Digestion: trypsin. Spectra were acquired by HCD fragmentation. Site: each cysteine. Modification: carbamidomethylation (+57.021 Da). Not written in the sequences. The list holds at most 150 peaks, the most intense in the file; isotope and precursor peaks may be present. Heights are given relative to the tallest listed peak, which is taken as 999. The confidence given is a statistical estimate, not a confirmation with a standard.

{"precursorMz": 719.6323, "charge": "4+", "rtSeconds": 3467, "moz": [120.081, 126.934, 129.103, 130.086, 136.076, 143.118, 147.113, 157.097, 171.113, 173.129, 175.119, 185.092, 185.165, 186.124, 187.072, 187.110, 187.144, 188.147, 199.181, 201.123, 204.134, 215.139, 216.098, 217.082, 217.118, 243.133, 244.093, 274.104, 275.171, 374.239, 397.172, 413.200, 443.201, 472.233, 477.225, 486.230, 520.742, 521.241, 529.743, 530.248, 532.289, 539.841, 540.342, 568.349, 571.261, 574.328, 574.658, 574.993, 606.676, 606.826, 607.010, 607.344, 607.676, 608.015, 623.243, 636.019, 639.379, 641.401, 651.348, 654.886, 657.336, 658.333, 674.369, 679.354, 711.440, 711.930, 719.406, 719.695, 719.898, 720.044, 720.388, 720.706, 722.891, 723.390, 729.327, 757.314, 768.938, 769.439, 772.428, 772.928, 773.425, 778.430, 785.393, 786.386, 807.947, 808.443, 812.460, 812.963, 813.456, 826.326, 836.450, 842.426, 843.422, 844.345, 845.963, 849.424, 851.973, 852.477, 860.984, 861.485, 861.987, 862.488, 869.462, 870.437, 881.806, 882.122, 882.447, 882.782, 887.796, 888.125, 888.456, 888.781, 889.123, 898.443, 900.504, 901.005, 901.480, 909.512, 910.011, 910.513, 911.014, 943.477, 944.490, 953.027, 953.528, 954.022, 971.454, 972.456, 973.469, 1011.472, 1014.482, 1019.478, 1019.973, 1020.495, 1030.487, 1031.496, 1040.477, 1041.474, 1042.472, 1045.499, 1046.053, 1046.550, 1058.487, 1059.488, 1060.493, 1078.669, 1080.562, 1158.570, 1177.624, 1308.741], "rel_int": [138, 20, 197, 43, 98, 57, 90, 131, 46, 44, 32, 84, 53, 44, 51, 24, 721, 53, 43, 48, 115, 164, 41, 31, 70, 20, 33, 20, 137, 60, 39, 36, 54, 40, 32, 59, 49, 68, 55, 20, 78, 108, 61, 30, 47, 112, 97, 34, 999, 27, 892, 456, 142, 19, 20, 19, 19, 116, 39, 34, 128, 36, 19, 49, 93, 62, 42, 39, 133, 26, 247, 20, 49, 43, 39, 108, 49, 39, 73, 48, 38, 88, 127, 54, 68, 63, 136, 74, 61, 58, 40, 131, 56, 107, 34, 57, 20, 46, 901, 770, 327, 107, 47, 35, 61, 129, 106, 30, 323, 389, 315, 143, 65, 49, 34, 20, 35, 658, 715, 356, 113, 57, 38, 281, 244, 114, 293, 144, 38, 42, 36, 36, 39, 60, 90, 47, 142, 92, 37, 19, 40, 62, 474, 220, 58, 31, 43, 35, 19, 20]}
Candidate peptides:
- TIGRNDQGESPPSDITEARPIPGIVAGK - high
PTMs: none | Formula: C122H203N37O43 | Calculated monoisotopic mass: 2874.4835 Da | Backbone bonds with an ion: 17 of 27 | Neutral mass: 2874.500 Da
Peaks accounted for: 606.68 (y_18³⁺), 860.98 (y_17²⁺), 607.01 (y_18³⁺ 13C), 861.49 (y_17²⁺ 13C), 187.14 (a_2), 910.01 (y_18²⁺ 13C), 909.51 (y_18²⁺), 1058.49 (b_10), 607.34 (y_18³⁺ 13C2), 888.13 (y_26³⁺ 13C), 910.51 (y_18²⁺ 13C2), 861.99 (y_17²⁺ 13C2), 887.80 (y_26³⁺), 888.46 (y_26³⁺ 13C2), 971.45 (b_9), 953.03 (y_19²⁺), 953.53 (y_19²⁺ 13C), 1059.49 (b_10 13C), 129.10 (y_1-H2O), 215.14 (b_2), 972.46 (b_9 13C), 607.68 (y_18³⁺ 13C3), 1040.48 (b_10-H2O), 275.17 (y_3), 812.46 (y_16²⁺), 157.10 (int SP-CO), 842.43 (b_8), 657.34 (b_6), 785.39 (b_7), 641.40 (y_7), 204.13 (y_2), 954.02 (y_19²⁺ 13C2), 911.01 (y_18²⁺ 13C3), 574.33 (y_17³⁺), 539.84 (y_11²⁺), 862.49 (y_17²⁺ 13C3), 574.66 (y_17³⁺ 13C), 711.44 (y_14²⁺), 1041.47 (b_10-H2O 13C), 147.11 (y_1), 1030.49 (a_10), 185.09 (int SP), 812.96 (y_16²⁺ 13C), 521.24 (b_10-NH3²⁺), 1046.55 (y_21²⁺ 13C), 540.34 (y_11²⁺ 13C), 374.24 (y_4), 486.23 (b_9²⁺), 1060.49 (b_10 13C2), 143.12 (int IG-CO), 843.42 (b_8 13C), 529.74 (b_10²⁺), 443.20 (int GRND), 188.15 (a_2 13C), 187.07 (int GE), 768.94 (y_15²⁺), 520.74 (b_10-H2O²⁺), 1031.50 (a_10 13C), 171.11 (int IG), 852.48 (y_17-NH3²⁺), 186.12 (y_2-H2O), 130.09 (y_1-NH3), 216.10 (int DQ-CO), 1046.05 (y_21²⁺), 397.17 (int PPSD), 769.44 (y_15²⁺ 13C), 1042.47 (b_10-H2O 13C2), 658.33 (b_6 13C), 413.20 (b_8-NH3²⁺), 574.99 (y_17³⁺ 13C2), 900.50 (y_18-H2O²⁺), 654.89 (y_13²⁺), 244.09 (int DQ), 477.23 (b_9-H2O²⁺), 1078.67 (y_11), 217.08 (int ES), 187.11 (y_2-NH3), 530.25 (b_10²⁺ 13C), 901.01 (y_18-H2O²⁺ 13C), 851.97 (y_17-H2O²⁺), 274.10 (int GES)